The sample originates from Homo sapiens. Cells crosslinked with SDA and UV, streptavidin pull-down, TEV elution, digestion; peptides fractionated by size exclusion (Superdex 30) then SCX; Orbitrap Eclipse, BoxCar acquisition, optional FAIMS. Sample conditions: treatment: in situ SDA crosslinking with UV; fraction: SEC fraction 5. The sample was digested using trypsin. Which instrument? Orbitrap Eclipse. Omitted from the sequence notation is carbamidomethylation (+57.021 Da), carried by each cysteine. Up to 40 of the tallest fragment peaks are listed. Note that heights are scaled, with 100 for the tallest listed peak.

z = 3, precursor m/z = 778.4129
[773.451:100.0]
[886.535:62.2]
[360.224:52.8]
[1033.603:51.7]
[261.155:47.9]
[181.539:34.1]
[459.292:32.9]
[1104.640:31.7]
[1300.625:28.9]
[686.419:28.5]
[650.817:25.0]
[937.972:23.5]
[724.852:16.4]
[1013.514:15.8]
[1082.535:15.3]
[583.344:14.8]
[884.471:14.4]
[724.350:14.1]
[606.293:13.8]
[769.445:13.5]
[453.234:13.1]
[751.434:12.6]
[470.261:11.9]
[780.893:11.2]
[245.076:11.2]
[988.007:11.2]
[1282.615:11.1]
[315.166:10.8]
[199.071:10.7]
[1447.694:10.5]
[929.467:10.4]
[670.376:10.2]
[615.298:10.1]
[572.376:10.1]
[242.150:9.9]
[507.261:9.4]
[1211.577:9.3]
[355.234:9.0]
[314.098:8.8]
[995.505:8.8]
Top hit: QLLDLSVDESEAFLSNLVVNK (confidence 0.99)
Calculated monoisotopic mass: 2332.2162 Da
Mass error: +0.3 ppm
Intensity explained: 77%
Bond coverage: 17 of 20
From protein: 26S proteasome non-ATPase regulatory subunit 12 (PSMD12, O00232)
Protein positions: 380-400
Taxon: Homo sapiens
Neutral mass: 2332.217 Da
Specificity: one end was not made by the enzyme
Order taken from the database: Q1-L2, S10-E11, N20-K21
Fragment assignments:
y2	261.155
y3	360.224
y4	459.292
y5	572.376
y6	686.419
y7	773.451
y8	886.535
y9	1033.603
y10	1104.640
b2	242.150
b3	355.234
b4	470.261
b5	583.344
b6	670.376
b7	769.445
b8	884.471
b9	1013.514
b12	1300.625
b13	1447.694
b4-NH3	453.234
b7-H2O	751.434
b9-H2O	995.505
b10-H2O	1082.535
b11-H2O	1211.577
b12-H2O	1282.615
internal DE	245.076
internal LSN	315.166